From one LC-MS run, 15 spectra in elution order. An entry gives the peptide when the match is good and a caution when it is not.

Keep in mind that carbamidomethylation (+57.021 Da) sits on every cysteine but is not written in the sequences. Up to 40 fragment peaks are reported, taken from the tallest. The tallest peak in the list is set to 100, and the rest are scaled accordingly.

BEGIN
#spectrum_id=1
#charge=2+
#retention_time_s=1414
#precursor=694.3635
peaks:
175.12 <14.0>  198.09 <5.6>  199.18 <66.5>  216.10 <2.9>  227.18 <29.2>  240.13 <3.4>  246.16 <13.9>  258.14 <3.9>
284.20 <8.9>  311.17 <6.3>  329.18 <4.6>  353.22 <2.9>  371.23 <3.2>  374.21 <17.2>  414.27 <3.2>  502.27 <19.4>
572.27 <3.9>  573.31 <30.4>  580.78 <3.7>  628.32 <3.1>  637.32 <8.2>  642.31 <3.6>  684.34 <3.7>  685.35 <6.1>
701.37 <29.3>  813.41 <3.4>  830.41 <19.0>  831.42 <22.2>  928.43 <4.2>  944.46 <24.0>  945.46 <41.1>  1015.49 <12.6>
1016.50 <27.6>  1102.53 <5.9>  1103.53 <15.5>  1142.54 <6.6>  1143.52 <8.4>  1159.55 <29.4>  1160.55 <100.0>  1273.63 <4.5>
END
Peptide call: LLGSANEQAQQAR picked at isotope +2, probability 99%
PTMs: none
Elemental formula: C56H96N20O21
Bonds covered: 11 of 12
Protein's organism: Sulfurospirillum multivorans
Peak identities: {"y11 M+1": 1160.55, "a2": 199.18, "y8 M+1": 945.46, "y5": 573.31, "y11": 1159.55, "y6": 701.37, "b2": 227.18, "y9 M+1": 1016.50, "y8": 944.46, "y7 M+1": 831.42, "y4": 502.27, "y7": 830.41, "y3": 374.21, "y10 M+1": 1103.53, "y1": 175.12, "y2": 246.16, "y9": 1015.49, "b3": 284.20, "b7": 685.35, "y10": 1102.53, "int(GSA-H2O)": 198.09, "int(LGSA)": 329.18, "int(LGS)": 258.14, "int(LGS-H2O)": 240.13, "b8": 813.41, "b4": 371.23, "int(GSA)": 216.10, "b4-H2O": 353.22}

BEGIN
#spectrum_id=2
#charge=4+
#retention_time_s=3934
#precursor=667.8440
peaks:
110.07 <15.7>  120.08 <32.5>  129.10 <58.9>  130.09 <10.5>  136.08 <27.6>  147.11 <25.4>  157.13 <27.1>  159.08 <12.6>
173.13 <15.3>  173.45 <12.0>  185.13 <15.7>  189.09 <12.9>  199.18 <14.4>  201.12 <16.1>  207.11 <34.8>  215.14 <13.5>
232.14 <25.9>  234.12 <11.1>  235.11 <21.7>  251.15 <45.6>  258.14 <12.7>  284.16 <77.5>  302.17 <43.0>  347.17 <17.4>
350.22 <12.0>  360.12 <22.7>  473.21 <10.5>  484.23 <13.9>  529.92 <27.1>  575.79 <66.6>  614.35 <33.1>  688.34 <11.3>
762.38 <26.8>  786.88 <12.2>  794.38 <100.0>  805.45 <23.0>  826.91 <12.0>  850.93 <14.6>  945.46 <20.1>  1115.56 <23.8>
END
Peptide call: LHVTFDFDKSTVKQEFMPEIQK picked at isotope +1, probability 60%
Peak identities: {"y1-H2O": 129.10, "b2": 251.15, "y5": 614.35, "imm(F)": 120.08, "y1": 147.11, "imm(H)": 110.07, "y2-NH3": 258.14, "b3": 350.22, "y1-NH3": 130.09}

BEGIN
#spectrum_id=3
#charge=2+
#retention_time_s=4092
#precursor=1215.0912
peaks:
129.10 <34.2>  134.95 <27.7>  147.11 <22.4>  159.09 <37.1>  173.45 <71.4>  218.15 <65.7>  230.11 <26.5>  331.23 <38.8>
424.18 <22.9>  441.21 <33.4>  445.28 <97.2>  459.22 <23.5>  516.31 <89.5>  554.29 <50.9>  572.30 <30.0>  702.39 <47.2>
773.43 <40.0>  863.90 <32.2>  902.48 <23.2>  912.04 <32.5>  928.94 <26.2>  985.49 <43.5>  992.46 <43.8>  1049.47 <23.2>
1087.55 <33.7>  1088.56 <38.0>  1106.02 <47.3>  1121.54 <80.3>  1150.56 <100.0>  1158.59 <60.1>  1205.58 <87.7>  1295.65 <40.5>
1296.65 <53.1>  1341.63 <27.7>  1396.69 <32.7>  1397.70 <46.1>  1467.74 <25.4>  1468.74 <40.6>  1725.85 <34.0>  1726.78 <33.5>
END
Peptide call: SVGSQLMEQ(+0.98)ATHANAEAWANIAK picked at isotope +1, probability 90%
PTMs: deamidation on Q9
Elemental formula: C103H162N30O36S
Bonds covered: 16 of 22
Protein's organism: Sulfurospirillum multivorans
Peak identities: {"y4": 445.28, "y5": 516.31, "precursor-H2O++": 1205.58, "y21++": 1121.54, "y2": 218.15, "y11": 1158.59, "y12 M+1": 1296.65, "b6-H2O": 554.29, "b21++": 1106.02, "y6": 702.39, "y13 M+1": 1397.70, "b19++": 992.46, "y18++": 985.49, "y14 M+1": 1468.74, "y12": 1295.65, "y7": 773.43, "y3": 331.23, "y10 M+1": 1088.56, "imm(W)": 159.09, "y1-H2O": 129.10, "y10": 1087.55, "b17": 1726.78, "b5-H2O": 441.21, "y13": 1396.69, "b17++": 863.90, "b6": 572.30, "y17++": 928.94, "y14": 1467.74, "b5": 459.22, "y8": 902.48, "b20++": 1049.47, "y1": 147.11}

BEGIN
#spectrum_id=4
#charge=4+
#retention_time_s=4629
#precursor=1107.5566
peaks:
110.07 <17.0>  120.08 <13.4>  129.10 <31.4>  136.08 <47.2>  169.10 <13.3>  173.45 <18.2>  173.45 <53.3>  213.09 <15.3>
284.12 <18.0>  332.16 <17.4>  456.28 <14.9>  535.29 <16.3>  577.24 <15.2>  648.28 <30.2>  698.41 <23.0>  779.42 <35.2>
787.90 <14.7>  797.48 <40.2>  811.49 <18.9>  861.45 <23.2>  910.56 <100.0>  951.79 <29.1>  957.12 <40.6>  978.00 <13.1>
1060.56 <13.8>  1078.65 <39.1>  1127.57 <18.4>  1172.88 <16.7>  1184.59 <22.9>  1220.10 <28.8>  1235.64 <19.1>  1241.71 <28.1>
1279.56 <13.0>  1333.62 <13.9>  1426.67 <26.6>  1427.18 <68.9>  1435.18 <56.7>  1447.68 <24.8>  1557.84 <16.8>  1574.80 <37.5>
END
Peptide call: VKVELEVLPAYMNAPDAM(+15.99)ADDAIEIHPGTPNVYFTNHISK picked at isotope +1, probability 80% / VKVELEVLPAYMNAP(+15.99)DAMADDAIEIHPGTPNVYFTNHISK picked at isotope +1, probability 10%
The peaks do not settle the modification site.
Protein's organism: Sulfurospirillum multivorans
Peak identities for the first candidate: {"b8": 910.56, "y26++": 1435.18, "imm(Y)": 136.08, "y26+++": 957.12, "b7": 797.48, "b10": 1078.65, "y14": 1574.80, "b14++": 779.42, "y1-H2O": 129.10, "int(PAYMNA)": 648.28, "y22++": 1220.10, "b11": 1241.71, "b6": 698.41, "y21++": 1184.59, "int(APD)": 284.12, "int(PAY)": 332.16, "imm(H)": 110.07, "b14": 1557.84, "y32+++": 1172.88, "int(PD)": 213.09, "int(PAYMN)": 577.24, "b4": 456.28, "y14++": 787.90, "imm(F)": 120.08, "int(PA)": 169.10}

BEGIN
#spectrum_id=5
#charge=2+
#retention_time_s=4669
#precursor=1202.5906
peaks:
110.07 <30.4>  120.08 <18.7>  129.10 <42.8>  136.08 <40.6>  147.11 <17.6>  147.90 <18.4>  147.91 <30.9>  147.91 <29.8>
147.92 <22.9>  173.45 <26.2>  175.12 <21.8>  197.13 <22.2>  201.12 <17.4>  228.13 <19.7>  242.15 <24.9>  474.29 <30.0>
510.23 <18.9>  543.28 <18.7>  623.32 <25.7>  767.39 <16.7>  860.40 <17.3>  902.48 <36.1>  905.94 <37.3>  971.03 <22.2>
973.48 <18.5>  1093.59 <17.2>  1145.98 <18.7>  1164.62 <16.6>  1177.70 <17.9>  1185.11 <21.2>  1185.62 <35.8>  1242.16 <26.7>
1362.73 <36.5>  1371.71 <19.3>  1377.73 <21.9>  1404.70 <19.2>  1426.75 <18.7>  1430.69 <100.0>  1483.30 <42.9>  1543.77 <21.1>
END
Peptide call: AANPDMLFLPMYHPEVSMIAR picked at isotope +1, probability 60%
Peak identities: {"y12": 1430.69, "imm(Y)": 136.08, "y8": 902.48, "imm(H)": 110.07, "y1": 175.12, "y13": 1543.77, "imm(F)": 120.08, "b9": 973.48, "b8": 860.40}

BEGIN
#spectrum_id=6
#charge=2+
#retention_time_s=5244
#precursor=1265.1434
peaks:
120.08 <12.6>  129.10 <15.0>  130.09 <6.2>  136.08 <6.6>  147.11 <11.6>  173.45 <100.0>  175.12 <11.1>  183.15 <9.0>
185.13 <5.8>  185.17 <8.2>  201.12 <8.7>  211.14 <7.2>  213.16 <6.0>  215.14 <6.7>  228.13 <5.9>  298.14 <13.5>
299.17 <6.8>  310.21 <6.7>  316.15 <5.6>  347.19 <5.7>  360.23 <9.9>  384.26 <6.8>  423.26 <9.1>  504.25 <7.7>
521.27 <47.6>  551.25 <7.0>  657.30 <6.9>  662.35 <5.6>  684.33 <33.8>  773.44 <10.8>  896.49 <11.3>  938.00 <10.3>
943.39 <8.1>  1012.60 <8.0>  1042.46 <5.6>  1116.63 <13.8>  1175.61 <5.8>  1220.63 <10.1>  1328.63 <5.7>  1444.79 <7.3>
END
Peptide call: GLAGIALTTDTSVLTAVGNDYGFDR picked at isotope +2, probability 60%
Peak identities: {"imm(F)": 120.08, "y1": 175.12, "y8": 943.39, "y5": 657.30, "b4": 299.17, "imm(Y)": 136.08, "y9": 1042.46}

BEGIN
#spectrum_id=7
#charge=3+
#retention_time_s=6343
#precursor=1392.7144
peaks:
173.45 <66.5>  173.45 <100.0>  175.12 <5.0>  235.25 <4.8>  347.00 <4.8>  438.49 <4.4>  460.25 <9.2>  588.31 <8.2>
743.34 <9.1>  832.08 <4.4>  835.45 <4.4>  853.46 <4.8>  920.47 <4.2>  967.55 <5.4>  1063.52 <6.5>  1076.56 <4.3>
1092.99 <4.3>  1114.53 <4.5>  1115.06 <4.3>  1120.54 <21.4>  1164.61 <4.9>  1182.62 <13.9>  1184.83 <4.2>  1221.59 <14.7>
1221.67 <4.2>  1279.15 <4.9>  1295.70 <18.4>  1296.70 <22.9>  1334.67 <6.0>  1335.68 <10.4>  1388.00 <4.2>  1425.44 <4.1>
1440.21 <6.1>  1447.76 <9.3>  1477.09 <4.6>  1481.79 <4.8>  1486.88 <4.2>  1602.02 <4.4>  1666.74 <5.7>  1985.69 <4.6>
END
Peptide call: MVALTHSLLSELPPSFAQDIYDQGILLTGGSSMLQGLDR picked at isotope +2, probability 90%
PTMs: none
Elemental formula: C184H297N47O59S2
Bonds covered: 12 of 38
Protein's organism: Sulfurospirillum multivorans
Peak identities: {"b12 M+1": 1296.70, "y11": 1120.54, "b12": 1295.70, "y12": 1221.59, "b11": 1182.62, "y13 M+1": 1335.68, "y14": 1447.76, "y4": 460.25, "y5": 588.31, "y10": 1063.52, "y27++": 1440.21, "y13": 1334.67, "y1": 175.12, "b23++": 1279.15, "b11-H2O": 1164.61, "b8": 853.46, "b8-H2O": 835.45}

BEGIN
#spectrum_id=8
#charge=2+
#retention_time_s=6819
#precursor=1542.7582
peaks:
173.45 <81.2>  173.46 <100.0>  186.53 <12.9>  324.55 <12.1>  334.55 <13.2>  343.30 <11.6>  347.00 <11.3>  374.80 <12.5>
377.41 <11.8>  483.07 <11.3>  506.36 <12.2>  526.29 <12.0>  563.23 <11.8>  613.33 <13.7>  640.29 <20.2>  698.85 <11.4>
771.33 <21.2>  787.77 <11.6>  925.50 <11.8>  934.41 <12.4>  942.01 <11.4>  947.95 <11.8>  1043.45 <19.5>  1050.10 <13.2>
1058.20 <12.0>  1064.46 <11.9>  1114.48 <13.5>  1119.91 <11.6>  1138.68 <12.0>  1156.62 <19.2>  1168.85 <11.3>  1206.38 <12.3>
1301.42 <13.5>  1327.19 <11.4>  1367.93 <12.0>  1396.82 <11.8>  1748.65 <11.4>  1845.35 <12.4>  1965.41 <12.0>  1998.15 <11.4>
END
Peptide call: SLTEINATINVIVQNIMDASGQMSENYK picked at isotope +1, probability 60%
Peak identities: {"y6": 771.33, "y5": 640.29, "y9": 1043.45, "b11": 1156.62, "y10": 1114.48, "b5-H2O": 526.29, "b9-H2O": 925.50}

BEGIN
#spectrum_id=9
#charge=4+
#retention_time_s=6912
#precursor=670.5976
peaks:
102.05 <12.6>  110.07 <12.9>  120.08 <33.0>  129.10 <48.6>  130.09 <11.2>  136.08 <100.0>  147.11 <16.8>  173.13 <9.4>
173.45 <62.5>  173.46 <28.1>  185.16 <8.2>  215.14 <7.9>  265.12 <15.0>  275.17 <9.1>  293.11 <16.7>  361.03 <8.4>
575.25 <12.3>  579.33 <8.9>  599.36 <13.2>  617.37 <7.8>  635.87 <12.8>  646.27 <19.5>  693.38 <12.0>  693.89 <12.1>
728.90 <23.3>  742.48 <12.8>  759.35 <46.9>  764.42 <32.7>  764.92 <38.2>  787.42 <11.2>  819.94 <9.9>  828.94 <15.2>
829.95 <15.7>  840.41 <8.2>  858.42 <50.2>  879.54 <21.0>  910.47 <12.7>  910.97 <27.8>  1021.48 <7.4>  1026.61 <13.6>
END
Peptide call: DGESKEIVYEAADLMFHALVALGAK picked at isotope +2, probability 99%
PTMs: none
Elemental formula: C120H189N29O38S
Bonds covered: 14 of 24
Protein's organism: Sulfurospirillum multivorans
Peak identities: {"imm(Y)": 136.08, "b8": 858.42, "y1-H2O": 129.10, "b7": 759.35, "y15++ M+1": 764.92, "imm(F)": 120.08, "y15++": 764.42, "y17++ M+1": 910.97, "y14++": 728.90, "y9": 879.54, "b6": 646.27, "y1": 147.11, "int(YE)": 293.11, "y16++": 828.94, "int(YE-CO)": 265.12, "y10": 1026.61, "imm(H)": 110.07, "y8": 742.48, "y12++": 635.87, "y17++": 910.47, "imm(E)": 102.05, "y13++ M+1": 693.89, "y13++": 693.38, "y1-NH3": 130.09, "y16-H2O++": 819.94, "y3": 275.17, "y11++": 579.33, "b8-H2O": 840.41, "b9": 1021.48}

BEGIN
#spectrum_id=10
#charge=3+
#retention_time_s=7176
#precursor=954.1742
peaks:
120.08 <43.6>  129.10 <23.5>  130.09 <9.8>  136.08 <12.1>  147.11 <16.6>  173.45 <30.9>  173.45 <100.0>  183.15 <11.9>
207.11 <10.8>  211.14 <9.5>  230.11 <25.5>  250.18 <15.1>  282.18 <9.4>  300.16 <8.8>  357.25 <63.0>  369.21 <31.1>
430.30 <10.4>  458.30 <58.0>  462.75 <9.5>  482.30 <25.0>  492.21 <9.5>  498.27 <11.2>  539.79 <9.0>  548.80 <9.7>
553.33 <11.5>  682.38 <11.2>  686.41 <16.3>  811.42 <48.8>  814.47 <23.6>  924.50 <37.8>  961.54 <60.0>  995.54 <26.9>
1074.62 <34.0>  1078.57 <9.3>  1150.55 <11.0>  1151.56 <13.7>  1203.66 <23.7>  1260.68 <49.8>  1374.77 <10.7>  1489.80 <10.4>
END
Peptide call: SPIAIAEEIATQFDLGEIFQEVTPIK picked at isotope +1, probability 98%
PTMs: none
Elemental formula: C131H207N29O42
Bonds covered: 16 of 25
Protein's organism: Sulfurospirillum multivorans
Peak identities: {"y3": 357.25, "y8": 961.54, "y4": 458.30, "y11": 1260.68, "b8": 811.42, "imm(F)": 120.08, "b9": 924.50, "y9": 1074.62, "b4": 369.21, "b10": 995.54, "int(TQ)": 230.11, "b5": 482.30, "y10": 1203.66, "y7": 814.47, "y1-H2O": 129.10, "y1": 147.11, "y6": 686.41, "int(PI-CO)": 183.15, "b6": 553.33, "b7": 682.38, "y1-NH3": 130.09, "int(PI)": 211.14, "int(TQFD)": 492.21, "int(PIA)": 282.18, "b11-H2O": 1078.57, "int(LGE)": 300.16}

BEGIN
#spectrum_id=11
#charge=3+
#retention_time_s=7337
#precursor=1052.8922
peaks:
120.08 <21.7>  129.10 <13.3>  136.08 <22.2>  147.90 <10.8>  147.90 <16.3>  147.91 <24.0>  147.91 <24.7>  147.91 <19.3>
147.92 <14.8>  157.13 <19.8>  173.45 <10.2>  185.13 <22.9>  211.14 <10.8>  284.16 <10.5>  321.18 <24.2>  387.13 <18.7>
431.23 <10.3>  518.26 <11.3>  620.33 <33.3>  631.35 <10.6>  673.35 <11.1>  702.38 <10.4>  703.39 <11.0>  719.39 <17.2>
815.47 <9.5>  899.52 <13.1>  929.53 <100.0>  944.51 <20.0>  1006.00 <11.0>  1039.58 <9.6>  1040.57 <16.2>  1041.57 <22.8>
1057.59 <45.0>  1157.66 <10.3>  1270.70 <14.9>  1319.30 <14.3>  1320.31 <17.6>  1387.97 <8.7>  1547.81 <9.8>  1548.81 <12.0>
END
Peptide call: AISPVYAIELLGTMFGGYNVQPLVDALSSK picked at isotope +3, probability 90%
PTMs: none
Elemental formula: C145H229N33O43S
Bonds covered: 12 of 29
Protein's organism: Sulfurospirillum multivorans
Peak identities: {"y9": 929.53, "b10": 1057.59, "y6": 620.33, "y3": 321.18, "b2": 185.13, "y10-NH3 M+1": 1041.57, "imm(Y)": 136.08, "imm(F)": 120.08, "b9": 944.51, "a2": 157.13, "y7": 719.39, "y10-NH3": 1040.57, "y12": 1270.70, "y1-H2O": 129.10, "y15 M+1": 1548.81, "int(PVYAIE)": 673.35, "b7 M+1": 703.39, "int(PL)": 211.14, "b6": 631.35, "int(SPV)": 284.16, "b7": 702.38, "int(PVYA)": 431.23, "y15": 1547.81, "b10-H2O": 1039.58, "b8": 815.47}

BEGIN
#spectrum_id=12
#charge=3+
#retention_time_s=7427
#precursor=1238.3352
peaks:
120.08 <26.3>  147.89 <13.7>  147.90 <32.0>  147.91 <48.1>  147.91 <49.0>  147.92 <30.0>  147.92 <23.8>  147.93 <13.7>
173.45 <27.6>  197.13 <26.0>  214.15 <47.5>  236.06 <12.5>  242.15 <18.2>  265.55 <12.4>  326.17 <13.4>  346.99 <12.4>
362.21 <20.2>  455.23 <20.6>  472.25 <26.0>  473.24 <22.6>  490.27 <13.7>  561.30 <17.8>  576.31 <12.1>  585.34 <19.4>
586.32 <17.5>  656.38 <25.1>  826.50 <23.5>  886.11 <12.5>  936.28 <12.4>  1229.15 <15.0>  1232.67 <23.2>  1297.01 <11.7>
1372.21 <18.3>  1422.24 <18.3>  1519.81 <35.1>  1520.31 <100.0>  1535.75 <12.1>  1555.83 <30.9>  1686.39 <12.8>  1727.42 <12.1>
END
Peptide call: QITFLAPVVTYVMTFFAGTGHTAFATLPVIAEVAK picked at isotope +1, probability 60%
Peak identities: {"y29++ M+1": 1520.31, "a2": 214.15, "y29++": 1519.81, "imm(F)": 120.08, "b4-H2O": 472.25, "b6-H2O": 656.38, "y8": 826.50, "b4-NH3": 473.24, "int(ITF)": 362.21, "b5-H2O": 585.34, "y26++": 1372.21, "b2": 242.15, "b5-NH3": 586.32, "b4": 490.27, "b3-NH3": 326.17, "y33-NH3++": 1727.42}

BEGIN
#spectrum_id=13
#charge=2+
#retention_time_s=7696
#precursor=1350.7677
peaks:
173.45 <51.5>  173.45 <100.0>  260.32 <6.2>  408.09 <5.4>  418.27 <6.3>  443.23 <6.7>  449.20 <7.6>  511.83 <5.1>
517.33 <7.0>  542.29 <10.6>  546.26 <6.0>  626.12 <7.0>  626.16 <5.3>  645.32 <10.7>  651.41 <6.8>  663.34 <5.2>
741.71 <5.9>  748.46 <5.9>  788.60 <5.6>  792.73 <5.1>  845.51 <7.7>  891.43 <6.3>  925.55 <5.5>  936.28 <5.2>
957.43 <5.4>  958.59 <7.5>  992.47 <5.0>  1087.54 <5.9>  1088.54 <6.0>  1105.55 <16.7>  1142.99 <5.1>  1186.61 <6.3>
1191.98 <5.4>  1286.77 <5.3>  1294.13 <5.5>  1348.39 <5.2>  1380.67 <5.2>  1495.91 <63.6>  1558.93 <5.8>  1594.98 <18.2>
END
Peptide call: TIDSFVSAGNLVPLDIVINTIVSAIK picked at isotope +1, probability 90%
PTMs: none
Elemental formula: C123H207N29O38
Bonds covered: 8 of 25
Protein's organism: Sulfurospirillum multivorans
Peak identities: {"y14": 1495.91, "y15": 1594.98, "b11": 1105.55, "b6-H2O": 645.32, "y8": 845.51, "int(DSFV)": 449.20, "y9": 958.59, "y5": 517.33, "int(PLDIVI)": 651.41, "y4": 418.27, "b12-H2O": 1186.61, "b5-H2O": 546.26, "b11-H2O M+1": 1088.54, "y14++": 748.46, "b11-H2O": 1087.54, "b6": 663.34, "b10": 992.47}

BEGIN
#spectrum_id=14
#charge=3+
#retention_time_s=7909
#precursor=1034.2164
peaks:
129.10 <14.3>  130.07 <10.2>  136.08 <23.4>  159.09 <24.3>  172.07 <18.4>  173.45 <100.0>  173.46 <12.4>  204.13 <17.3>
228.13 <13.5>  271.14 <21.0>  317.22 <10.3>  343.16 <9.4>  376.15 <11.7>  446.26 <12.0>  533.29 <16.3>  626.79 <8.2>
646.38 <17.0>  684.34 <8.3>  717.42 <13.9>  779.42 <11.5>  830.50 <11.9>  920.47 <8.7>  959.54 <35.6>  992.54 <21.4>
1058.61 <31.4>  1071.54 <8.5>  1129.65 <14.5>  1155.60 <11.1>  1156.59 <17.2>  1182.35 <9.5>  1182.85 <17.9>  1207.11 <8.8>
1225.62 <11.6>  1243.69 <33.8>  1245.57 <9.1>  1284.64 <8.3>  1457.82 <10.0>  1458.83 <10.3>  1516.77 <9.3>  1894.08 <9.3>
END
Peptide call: INHMGLINVYETAWTLNAVELALSELGK picked at isotope +1, probability 99%
PTMs: none
Elemental formula: C140H223N35O42S
Bonds covered: 17 of 27
Protein's organism: Sulfurospirillum multivorans
Peak identities: {"y9": 959.54, "y12": 1243.69, "y10": 1058.61, "imm(W)": 159.09, "imm(Y)": 136.08, "b9": 992.54, "y2": 204.13, "b10 M+1": 1156.59, "y6": 646.38, "y5": 533.29, "y11": 1129.65, "y1-H2O": 129.10, "y7": 717.42, "b2": 228.13, "y4": 446.26, "y8": 830.50, "b7": 779.42, "b10": 1155.60, "y3": 317.22, "y14 M+1": 1458.83, "y14": 1457.82, "b11": 1284.64, "b12-H2O++": 684.34}

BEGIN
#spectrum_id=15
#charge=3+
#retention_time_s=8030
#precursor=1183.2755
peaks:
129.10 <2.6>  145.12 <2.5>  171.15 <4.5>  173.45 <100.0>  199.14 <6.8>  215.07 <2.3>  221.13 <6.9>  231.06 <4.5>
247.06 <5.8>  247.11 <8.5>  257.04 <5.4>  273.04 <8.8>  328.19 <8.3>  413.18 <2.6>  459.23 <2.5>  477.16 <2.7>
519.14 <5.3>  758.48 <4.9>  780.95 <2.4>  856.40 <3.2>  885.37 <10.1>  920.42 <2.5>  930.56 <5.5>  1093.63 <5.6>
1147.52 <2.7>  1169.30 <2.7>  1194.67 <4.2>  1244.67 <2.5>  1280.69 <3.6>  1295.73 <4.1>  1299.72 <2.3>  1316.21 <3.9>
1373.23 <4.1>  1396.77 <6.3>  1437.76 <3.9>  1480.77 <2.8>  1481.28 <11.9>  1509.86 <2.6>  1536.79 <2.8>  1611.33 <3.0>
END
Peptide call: VVEMQSEGGAAGTVHGSLQAGALTTTYTASQGLLLK picked at isotope +1, probability 45% / VVEMQSEGGAAGTVHGSLQ(+0.98)AGALTTTYTASQGLLLK, probability 25%
Either deamidation, or the instrument picked a heavier isotope.
Peak identities for the first candidate: {"y31++ M+1": 1481.28, "b3": 328.19, "b2": 199.14, "y13": 1396.77, "y10": 1093.63, "y9": 930.56, "y7": 758.48, "a2": 171.15, "y11": 1194.67, "y12": 1295.73, "y31++": 1480.77, "y14": 1509.86, "y1-H2O": 129.10, "y25++": 1244.67, "b4": 459.23}

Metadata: The study covers Sulfurospirillum multivorans and Sulfurospirillum cavolei NBRC 109482. Cells lysed by bead mill; crude extract run briefly into SDS gel, band excised, reduced, alkylated, trypsin digested, ZipTip desalted; nano-LC C18 90 min gradient, Orbitrap Fusion DDA with HCD. Sample details: material: cells; extract: crude extract, short SDS gel cleanup. Enzyme: trypsin. Peptides were fragmented with HCD and the spectra were recorded on Orbitrap Fusion.